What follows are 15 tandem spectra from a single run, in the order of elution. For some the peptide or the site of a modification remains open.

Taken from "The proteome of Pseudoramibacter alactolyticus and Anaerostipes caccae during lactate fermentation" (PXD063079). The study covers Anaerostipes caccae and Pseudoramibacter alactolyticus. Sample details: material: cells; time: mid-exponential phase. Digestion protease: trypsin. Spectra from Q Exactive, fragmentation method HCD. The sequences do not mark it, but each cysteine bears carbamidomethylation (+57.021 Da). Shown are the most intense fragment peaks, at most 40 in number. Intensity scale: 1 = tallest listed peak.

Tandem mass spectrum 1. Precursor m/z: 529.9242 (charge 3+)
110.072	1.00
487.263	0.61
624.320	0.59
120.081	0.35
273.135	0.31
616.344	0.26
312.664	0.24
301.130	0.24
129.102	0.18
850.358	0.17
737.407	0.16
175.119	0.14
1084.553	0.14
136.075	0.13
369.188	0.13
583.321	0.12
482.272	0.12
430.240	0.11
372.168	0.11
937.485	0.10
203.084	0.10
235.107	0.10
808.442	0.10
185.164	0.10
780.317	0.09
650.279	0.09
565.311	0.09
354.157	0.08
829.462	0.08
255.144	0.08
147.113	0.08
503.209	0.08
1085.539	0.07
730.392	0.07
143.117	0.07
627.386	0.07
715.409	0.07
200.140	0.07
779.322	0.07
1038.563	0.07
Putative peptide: HYAMFEAIHGSAPR via the M+1 peak (confidence 99%)
Elemental formula: C71H103N21O19S; Calculated mass: 1585.7460 Da; Share of listed intensity explained: 75%; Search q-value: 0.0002; Taxon: Pseudoramibacter alactolyticus; Observed mass: 1586.751 Da (M+1 peak)
Labelled peaks:
175.119	y1+
430.240	y4+
487.263	y5+
624.320	y6+
312.664	y6++
737.407	y7+
808.442	y8+
937.485	y9+
1084.553	y10+
301.130	b2+
372.168	b3+
503.209	b4+
650.279	b5+
779.322	b6+
850.358	b7+
255.144	y2-NH3+
354.157	b3-H2O+
273.135	a2+
203.084	int. AM
235.107	int. YA
110.072	imm. H
120.081	imm. F
136.075	imm. Y

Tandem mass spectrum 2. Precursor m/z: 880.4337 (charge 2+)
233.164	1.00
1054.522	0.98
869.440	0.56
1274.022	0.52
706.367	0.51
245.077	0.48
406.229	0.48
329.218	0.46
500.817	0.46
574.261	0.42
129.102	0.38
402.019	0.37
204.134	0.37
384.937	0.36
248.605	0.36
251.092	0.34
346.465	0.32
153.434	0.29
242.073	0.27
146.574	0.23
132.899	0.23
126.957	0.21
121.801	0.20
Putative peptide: FIDESLGQYSNVTTGK via the M+1 peak (confidence 90%)
Elemental formula: C77H119N19O28; Calculated mass: 1757.8472 Da; Share of listed intensity explained: 53%; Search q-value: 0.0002; Taxon: Pseudoramibacter alactolyticus; Observed mass: 1758.853 Da (M+1 peak)
Labelled peaks:
204.134	y2+
406.229	y4+
706.367	y7+
869.440	y8+
1054.522	y10+
129.102	y1-H2O+
574.261	b5-H2O+
233.164	a2+
245.077	int. DE

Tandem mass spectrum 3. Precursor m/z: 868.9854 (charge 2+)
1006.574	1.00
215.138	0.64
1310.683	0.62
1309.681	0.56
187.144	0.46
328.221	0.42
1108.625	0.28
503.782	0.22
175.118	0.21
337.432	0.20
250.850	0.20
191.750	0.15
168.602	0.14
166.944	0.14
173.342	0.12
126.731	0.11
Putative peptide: TIIVSDTPAGTTPPIPR via the M+1 peak (confidence 90%)
Elemental formula: C77H130N20O25; Calculated mass: 1734.9516 Da; Share of listed intensity explained: 75%; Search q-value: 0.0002; Taxon: Pseudoramibacter alactolyticus; Observed mass: 1735.956 Da (M+1 peak)
Labelled peaks:
175.118	y1+
1006.574	y10+
503.782	y10++
1309.681	y13+
215.138	b2+
328.221	b3+
187.144	a2+
1310.683	y13+ isotope

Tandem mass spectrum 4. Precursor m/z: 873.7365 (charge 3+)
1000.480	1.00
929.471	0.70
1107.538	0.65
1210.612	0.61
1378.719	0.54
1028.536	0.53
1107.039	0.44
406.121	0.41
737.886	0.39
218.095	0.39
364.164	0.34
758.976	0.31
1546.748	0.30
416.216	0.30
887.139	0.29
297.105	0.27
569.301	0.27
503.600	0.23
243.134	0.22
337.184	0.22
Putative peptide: NMCPVASN[Deamidated]GNHGPAPIPEEGQWVR via the M+1 peak (confidence 45%) or NMCPVASNGN[Deamidated]HGPAPIPEEGQWVR via the M+1 peak (confidence 10%)
Observed mass: 2618.188 Da (M+1 peak)
Labelled peaks for the first candidate:
1000.480	y8+
1210.612	y10+
1378.719	y12+
1107.039	y21++
406.121	b3+
218.095	a2+
1107.538	y21++ isotope

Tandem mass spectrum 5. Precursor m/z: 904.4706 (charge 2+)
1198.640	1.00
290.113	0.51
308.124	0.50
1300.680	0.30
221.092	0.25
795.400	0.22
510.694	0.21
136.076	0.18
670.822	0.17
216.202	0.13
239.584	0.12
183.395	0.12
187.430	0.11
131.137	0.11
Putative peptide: YGSLSTPNLNAAVDTVGK via the M+1 peak (confidence 60%)
Observed mass: 1806.927 Da (M+1 peak)
Labelled peaks:
1198.640	y12+
221.092	b2+
308.124	b3+
290.113	b3-H2O+
136.076	imm. Y

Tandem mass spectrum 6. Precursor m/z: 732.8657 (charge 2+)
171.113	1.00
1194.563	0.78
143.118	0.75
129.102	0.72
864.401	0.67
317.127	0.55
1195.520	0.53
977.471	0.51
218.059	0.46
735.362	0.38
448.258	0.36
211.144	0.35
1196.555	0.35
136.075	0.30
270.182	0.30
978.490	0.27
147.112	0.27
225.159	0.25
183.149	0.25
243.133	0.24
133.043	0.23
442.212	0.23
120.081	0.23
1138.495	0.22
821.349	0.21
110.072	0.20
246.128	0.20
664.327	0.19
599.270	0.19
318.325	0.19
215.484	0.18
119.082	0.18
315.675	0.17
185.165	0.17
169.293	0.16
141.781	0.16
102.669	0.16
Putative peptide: GLVGCIEATDAMVK via the M+1 peak (confidence 99%)
Elemental formula: C61H106N16O21S2; Calculated mass: 1462.7160 Da; Share of listed intensity explained: 49%; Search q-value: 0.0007; Taxon: Pseudoramibacter alactolyticus; Observed mass: 1463.717 Da (M+1 peak)
Labelled peaks:
147.112	y1+
448.258	y4+
664.327	y6+
735.362	y7+
864.401	y8+
1194.563	y11+
171.113	b2+
270.182	b3+
129.102	y1-H2O+
143.118	a2+
317.127	int. VGC
133.043	imm. C(cam)

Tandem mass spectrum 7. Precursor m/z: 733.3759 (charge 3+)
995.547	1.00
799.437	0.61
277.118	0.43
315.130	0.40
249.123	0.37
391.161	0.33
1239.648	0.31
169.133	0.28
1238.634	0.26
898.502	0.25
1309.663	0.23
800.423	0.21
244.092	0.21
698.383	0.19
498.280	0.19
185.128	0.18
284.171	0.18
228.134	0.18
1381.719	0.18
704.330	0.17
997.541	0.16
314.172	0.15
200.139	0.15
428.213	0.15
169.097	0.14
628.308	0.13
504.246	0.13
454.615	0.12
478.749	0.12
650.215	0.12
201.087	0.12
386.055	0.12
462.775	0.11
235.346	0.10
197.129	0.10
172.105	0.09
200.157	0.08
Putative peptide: FENLEAIAAGDAPVTTEAIHK via the M+1 peak (confidence 99%)
Elemental formula: C97H153N25O33; Calculated mass: 2196.1063 Da; Share of listed intensity explained: 78%; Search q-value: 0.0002; Taxon: Pseudoramibacter alactolyticus; Observed mass: 2197.106 Da (M+1 peak)
Labelled peaks:
284.171	y2+
698.383	y6+
799.437	y7+
898.502	y8+
995.547	y9+
498.280	y9++
1238.634	y12+
1309.663	y13+
277.118	b2+
391.161	b3+
504.246	b4+
704.330	b6+
249.123	a2+
169.097	int. AP
169.133	int. PV-CO
185.128	int. AI
197.129	int. PV
200.139	int. NL-CO
201.087	int. EA
228.134	int. NL
244.092	int. EN
314.172	int. LEA
315.130	int. AAGD
428.213	int. NLEA

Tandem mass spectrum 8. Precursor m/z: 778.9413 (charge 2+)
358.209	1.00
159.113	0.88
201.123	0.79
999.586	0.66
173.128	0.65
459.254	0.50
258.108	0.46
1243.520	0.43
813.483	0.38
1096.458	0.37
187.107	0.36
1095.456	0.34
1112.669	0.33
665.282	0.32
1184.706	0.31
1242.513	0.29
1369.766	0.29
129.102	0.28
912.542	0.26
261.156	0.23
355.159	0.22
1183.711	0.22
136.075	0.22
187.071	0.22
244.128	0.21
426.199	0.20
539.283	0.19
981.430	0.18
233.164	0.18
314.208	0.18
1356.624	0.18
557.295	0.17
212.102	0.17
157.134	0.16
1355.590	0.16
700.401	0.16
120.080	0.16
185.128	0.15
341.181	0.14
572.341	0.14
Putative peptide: SVGEALSVLQLTPNK via the M+1 peak (confidence 99%)
Elemental formula: C68H118N18O23; Calculated mass: 1554.8617 Da; Share of listed intensity explained: 76%; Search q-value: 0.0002; Taxon: Pseudoramibacter alactolyticus; Observed mass: 1555.868 Da (M+1 peak)
Labelled peaks:
261.156	y2+
358.209	y3+
459.254	y4+
572.341	y5+
700.401	y6+
813.483	y7+
912.542	y8+
999.586	y9+
1112.669	y10+
1183.711	y11+
1369.766	y13+
187.107	b2+
244.128	b3+
557.295	b6+
129.102	y1-H2O+
341.181	y3-NH3+
355.159	b4-H2O+
426.199	b5-H2O+
539.283	b6-H2O+
159.113	a2+
157.134	int. AL-CO
173.128	int. LS-CO
185.128	int. AL
187.071	int. GE
201.123	int. LS
212.102	int. PN
258.108	int. GEA
1184.706	y11+ isotope

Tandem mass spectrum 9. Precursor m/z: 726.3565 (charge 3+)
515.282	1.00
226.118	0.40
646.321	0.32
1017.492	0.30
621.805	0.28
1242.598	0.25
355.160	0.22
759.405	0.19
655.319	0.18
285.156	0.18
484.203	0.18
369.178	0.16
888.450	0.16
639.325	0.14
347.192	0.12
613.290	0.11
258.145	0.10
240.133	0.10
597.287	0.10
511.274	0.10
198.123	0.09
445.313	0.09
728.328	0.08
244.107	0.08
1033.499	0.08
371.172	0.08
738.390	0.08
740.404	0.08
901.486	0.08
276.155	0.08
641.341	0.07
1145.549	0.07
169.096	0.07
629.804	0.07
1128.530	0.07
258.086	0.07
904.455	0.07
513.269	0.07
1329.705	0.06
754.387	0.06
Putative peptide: unknown
Observed mass: 2176.048 Da

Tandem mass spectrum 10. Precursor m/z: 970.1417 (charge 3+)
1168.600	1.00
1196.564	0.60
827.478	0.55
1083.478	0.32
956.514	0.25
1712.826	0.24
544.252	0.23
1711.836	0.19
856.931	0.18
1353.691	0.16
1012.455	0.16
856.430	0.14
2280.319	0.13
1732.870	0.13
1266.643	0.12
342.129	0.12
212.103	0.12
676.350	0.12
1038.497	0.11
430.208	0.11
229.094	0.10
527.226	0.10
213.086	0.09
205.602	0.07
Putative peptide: GGHPFLGCWALPGGFANPDEPLAQTAAR via the M+1 peak (confidence 90%)
Elemental formula: C131H191N37O37S; Calculated mass: 2906.3922 Da; Share of listed intensity explained: 84%; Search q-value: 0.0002; Taxon: Pseudoramibacter alactolyticus; Observed mass: 2907.403 Da (M+1 peak)
Labelled peaks:
827.478	y8+
956.514	y9+
1168.600	y11+
1353.691	y13+
1711.836	y17+
856.430	y17++
1012.455	b9+
1083.478	b10+
1196.564	b11+
212.103	int. NP
213.086	int. PD
342.129	int. PDE
430.208	int. FANP
544.252	int. PGGFAN
856.931	y17++ isotope
1712.826	y17+ isotope

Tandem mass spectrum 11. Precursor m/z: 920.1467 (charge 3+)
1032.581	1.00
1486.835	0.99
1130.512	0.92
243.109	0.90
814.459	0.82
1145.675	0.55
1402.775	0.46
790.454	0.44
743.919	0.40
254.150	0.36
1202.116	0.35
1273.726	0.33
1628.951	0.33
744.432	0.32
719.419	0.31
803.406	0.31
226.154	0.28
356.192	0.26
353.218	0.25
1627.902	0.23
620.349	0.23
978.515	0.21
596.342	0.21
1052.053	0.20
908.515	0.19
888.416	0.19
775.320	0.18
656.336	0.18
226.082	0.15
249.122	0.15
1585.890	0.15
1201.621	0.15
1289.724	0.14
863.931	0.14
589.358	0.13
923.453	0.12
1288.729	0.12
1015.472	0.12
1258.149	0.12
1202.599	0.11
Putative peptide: NQIGKDFPDDPKEQLIEAVQAVFR via the M+1 peak (confidence 99%)
Elemental formula: C123H193N33O39; Calculated mass: 2756.4133 Da; Share of listed intensity explained: 64%; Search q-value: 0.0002; Taxon: Pseudoramibacter alactolyticus; Observed mass: 2757.418 Da (M+1 peak)
Labelled peaks:
620.349	y5+
719.419	y6+
790.454	y7+
1032.581	y9+
1145.675	y10+
1273.726	y11+
1402.775	y12+
1627.902	y14+
814.459	y14++
1201.621	y21++
1258.149	y22++
243.109	b2+
356.192	b3+
656.336	b6+
803.406	b7+
1015.472	b9+
1130.512	b10+
226.082	b2-NH3+
226.154	int. PK
596.342	int. PKEQL
1202.116	y21++ isotope

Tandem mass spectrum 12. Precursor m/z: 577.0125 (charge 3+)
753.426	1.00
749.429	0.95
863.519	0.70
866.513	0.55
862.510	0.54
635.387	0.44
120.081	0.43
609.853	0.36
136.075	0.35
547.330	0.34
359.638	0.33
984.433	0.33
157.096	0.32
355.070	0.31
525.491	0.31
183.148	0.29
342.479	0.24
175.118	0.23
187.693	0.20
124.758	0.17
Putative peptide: KGGSPVVGAILNALLYR via the M+1 peak (confidence 90%)
Elemental formula: C79H134N22O21; Calculated mass: 1727.0094 Da; Share of listed intensity explained: 65%; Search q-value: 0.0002; Taxon: Pseudoramibacter alactolyticus; Observed mass: 1728.016 Da (M+1 peak)
Labelled peaks:
175.118	y1+
635.387	y5+
749.429	y6+
862.510	y7+
753.426	b9+
866.513	b10+
547.330	b12++
157.096	int. VG
136.075	imm. Y
863.519	y7+ isotope

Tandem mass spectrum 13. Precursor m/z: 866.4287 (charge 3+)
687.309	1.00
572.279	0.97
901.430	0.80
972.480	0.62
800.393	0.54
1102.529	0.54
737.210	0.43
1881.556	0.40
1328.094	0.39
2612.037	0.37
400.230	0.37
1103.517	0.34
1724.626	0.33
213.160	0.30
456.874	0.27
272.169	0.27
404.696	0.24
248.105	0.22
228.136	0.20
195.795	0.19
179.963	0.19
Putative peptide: QVEQFLNDAGVYFLATLDGDQPR via the M+1 peak (confidence 85%)
Elemental formula: C116H174N30O38; Calculated mass: 2595.2605 Da; Share of listed intensity explained: 59%; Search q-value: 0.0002; Taxon: Pseudoramibacter alactolyticus; Observed mass: 2596.264 Da (M+1 peak)
Labelled peaks:
272.169	y2+
400.230	y3+
572.279	y5+
687.309	y6+
800.393	y7+
901.430	y8+
972.480	y9+
228.136	b2+
1102.529	b10+

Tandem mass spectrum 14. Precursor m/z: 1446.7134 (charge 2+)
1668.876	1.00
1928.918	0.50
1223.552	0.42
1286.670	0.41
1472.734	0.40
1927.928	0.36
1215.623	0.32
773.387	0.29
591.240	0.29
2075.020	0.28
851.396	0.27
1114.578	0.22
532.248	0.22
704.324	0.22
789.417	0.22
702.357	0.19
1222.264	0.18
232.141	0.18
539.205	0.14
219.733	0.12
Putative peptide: IPSYNELFSGDPVWATLEVAGLGQDGR via the M+1 peak (confidence 90%)
Elemental formula: C130H195N33O42; Calculated mass: 2890.4137 Da; Share of listed intensity explained: 85%; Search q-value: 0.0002; Taxon: Pseudoramibacter alactolyticus; Observed mass: 2891.412 Da (M+1 peak)
Labelled peaks:
232.141	y2+
532.248	y5+
702.357	y7+
773.387	y8+
1114.578	y11+
1215.623	y12+
1286.670	y13+
1472.734	y14+
1668.876	y16+
1927.928	y19+
2075.020	y20+
704.324	b6+
1223.552	b11+
591.240	int. PSYNE
1928.918	y19+ isotope

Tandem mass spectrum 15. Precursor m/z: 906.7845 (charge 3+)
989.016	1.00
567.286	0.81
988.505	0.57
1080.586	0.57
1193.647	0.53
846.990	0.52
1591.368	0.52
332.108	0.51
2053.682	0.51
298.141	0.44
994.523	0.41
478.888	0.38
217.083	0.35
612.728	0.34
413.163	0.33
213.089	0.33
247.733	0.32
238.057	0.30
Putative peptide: SEDPEAILDDIEAAVRPITDQYTR via the M+1 peak (confidence 60%)
Observed mass: 2717.332 Da (M+1 peak)
Labelled peaks:
567.286	y4+
988.505	y17++
217.083	b2+
332.108	b3+
298.141	int. PEA
413.163	int. DPEA